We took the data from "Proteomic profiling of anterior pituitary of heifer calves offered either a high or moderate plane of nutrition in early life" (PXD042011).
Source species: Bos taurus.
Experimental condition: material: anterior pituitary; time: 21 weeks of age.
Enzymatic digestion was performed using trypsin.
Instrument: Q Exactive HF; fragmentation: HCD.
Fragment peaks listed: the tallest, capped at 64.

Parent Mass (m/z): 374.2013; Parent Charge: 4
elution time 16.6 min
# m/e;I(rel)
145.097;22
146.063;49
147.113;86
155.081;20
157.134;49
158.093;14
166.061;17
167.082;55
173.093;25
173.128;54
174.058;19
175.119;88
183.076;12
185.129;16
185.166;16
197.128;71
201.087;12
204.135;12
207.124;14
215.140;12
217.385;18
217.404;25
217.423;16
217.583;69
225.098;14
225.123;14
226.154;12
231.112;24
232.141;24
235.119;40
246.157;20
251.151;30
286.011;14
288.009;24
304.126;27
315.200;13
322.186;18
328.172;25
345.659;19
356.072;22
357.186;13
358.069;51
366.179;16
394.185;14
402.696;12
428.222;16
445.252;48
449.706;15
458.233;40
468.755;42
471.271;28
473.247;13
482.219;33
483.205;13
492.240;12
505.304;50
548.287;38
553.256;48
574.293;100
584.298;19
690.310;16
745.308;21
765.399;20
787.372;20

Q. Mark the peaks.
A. 175.12 y1 +R, 322.19 y2 +F, 482.22 y3 +C(+57.02), 553.26 y4 +A, 690.31 y5 +H, 345.66 y5 2+, 787.37 y6 +P, 394.19 y6 2+, 471.27 b8 2+, 158.09 y1-NH3, 449.71 y7-NH3 2+

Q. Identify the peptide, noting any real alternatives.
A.
  KLHSLQPHAC(+57.02)FR, probability 99%